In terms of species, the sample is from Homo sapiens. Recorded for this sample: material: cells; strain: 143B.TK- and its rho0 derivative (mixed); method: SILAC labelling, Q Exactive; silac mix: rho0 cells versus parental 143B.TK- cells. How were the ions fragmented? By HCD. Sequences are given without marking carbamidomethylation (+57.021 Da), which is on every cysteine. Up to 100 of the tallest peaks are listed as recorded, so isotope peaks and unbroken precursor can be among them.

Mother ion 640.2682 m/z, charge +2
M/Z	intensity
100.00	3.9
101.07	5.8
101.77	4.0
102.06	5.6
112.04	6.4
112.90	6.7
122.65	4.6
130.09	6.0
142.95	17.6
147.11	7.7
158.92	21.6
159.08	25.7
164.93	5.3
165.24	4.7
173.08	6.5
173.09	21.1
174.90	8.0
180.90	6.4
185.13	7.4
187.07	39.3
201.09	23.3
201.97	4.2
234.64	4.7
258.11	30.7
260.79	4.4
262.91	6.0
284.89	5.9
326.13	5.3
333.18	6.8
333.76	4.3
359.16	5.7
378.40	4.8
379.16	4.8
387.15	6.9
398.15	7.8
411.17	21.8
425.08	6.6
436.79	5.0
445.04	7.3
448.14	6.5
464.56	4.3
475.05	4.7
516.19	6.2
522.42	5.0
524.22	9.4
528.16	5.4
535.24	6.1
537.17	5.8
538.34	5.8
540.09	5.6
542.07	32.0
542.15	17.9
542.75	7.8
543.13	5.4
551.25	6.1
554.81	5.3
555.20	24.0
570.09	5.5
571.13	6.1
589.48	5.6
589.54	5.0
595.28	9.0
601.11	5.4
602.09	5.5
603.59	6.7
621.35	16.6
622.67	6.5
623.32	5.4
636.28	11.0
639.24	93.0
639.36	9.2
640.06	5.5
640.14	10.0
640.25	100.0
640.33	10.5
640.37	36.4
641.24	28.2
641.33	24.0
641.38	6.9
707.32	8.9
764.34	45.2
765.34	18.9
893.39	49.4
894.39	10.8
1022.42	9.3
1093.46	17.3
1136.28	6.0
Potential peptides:
1. GEAEEGATSDGEK 99%
Modifications: none
Chemical formula: C49H78N14O26
Calculated mass: 1278.5212 Da
Matched intensity: 30%
Protein match: A-kinase anchor protein 12 (AKAP12, Q02952)
Organism: Homo sapiens
Measured neutral mass: 1278.522 Da
Stretches of unproven order: G1-E2, S9-D10, G11-E12
Interpreted peaks: immonium E 102.06; y1-NH3 130.09; y1 147.11; a2 159.08; b2 187.07; b3 258.11; y3 333.18; a4 359.16; b4 387.15; b5 516.19; y5 535.24; b6-H2O 555.20; y6 636.28; y7 707.32; y8 764.34; y8 13C 765.34; y9 893.39; y9 13C 894.39; y10 1022.42; y11 1093.46